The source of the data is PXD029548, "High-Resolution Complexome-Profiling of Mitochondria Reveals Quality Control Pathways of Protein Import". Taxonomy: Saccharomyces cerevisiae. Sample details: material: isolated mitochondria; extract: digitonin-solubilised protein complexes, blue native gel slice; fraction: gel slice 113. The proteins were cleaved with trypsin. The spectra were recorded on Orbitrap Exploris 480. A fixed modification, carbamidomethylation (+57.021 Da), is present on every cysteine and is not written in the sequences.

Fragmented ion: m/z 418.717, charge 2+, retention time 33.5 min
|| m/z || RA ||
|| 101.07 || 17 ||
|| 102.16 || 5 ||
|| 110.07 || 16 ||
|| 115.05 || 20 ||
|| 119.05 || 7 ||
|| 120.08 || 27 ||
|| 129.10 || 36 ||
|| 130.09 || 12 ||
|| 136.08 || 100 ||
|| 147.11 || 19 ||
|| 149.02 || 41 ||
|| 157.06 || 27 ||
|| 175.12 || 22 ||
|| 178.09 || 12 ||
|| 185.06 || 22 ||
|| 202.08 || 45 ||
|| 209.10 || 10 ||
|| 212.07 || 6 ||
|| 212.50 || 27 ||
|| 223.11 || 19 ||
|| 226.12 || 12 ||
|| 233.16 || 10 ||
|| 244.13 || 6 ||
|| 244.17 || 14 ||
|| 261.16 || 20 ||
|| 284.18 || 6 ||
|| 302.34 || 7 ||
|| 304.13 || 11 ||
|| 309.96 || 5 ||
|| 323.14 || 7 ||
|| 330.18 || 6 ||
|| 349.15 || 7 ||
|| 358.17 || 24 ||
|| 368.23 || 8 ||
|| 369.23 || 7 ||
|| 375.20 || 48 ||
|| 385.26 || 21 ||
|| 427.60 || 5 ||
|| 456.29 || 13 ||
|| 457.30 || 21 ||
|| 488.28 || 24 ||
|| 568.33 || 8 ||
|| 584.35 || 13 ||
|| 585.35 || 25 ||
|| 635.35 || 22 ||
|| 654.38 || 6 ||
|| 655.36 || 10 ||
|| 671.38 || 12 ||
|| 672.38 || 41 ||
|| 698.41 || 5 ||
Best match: SNFINNK, 0.99
Modified residues: none
Calculated monoisotopic mass: 835.4188 Da
Intensity explained: 34%
Bond coverage: 5 of 6
From protein: Mitochondrial inner membrane protein OXA1 (OXA1, P39952)
Protein's organism: Saccharomyces cerevisiae
Neutral mass: 835.419 Da
Order taken from the database: S1-N2
Matched peaks: y3 at 375.20 | b2 at 202.08 | y1-H2O at 129.10 | immonium F at 120.08 | y4 at 488.28 | y3-NH3 at 358.17 | y5 at 635.35 | b2-NH3 at 185.06 | y2 at 261.16 | y1 at 147.11 | y1-NH3 at 130.09 | b3 at 349.15 | y2-NH3 at 244.13